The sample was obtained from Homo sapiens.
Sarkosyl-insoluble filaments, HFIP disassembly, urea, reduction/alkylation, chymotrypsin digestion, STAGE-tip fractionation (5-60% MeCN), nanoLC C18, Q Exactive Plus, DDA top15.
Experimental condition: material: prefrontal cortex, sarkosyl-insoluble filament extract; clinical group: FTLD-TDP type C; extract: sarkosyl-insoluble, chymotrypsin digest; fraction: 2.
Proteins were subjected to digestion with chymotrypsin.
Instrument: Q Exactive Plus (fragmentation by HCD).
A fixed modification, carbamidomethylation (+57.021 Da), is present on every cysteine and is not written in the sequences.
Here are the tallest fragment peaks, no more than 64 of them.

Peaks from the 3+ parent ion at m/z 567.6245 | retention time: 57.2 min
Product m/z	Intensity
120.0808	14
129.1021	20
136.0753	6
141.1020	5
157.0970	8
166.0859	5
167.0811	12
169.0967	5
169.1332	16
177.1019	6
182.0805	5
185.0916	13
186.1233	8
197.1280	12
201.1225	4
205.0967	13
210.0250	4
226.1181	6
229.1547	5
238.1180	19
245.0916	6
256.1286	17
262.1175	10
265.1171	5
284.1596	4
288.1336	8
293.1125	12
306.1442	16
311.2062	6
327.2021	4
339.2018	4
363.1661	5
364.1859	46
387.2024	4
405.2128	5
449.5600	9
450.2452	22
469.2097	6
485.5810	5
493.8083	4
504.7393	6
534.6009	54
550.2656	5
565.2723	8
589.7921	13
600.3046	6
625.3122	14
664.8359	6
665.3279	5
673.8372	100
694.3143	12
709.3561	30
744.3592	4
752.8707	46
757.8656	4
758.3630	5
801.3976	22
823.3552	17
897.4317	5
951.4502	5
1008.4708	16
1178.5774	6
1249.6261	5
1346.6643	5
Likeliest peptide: VPSAPAGLGKEEDAGRF
Chance of being right: 0.99
Modified residues: none | Formula: C74H117N21O25 | Monoisotopic mass: 1699.8529 Da | Matched intensity: 69% | Bonds covered: 13 of 16 | Protein: GRAM domain-containing protein 4 (GRAMD4, Q6IC98) | Measured neutral mass: 1699.852 Da | Residues the ladder does not order: G7-L8, A14-R16
Labelled peaks:
673.8372 y13++
534.6009 y16+++
752.8707 y15++
709.3561 y14++
801.3976 y16++
450.2452 y4
238.1180 int(PSA-H2O)
823.3552 y7
256.1286 int(PSA)
169.1332 a2
1008.4708 y9
625.3122 y12++
120.0808 imm F
185.0916 int(PS)
589.7921 y11++
167.0811 int(PS-H2O)
197.1280 b2
694.3143 y6
157.0970 int(PS-CO)
565.2723 y5
186.1233 int(GK)
226.1181 int(PAG)
504.7393 y9++
1178.5774 y11
664.8359 y13-H2O++
169.0967 int(AP)
665.3279 y13-NH3++
166.0859 y1
141.1020 int(AP-CO)
1346.6643 y13
951.4502 y8
744.3592 y15-NH3++
339.2018 int(PAGL)
284.1596 b3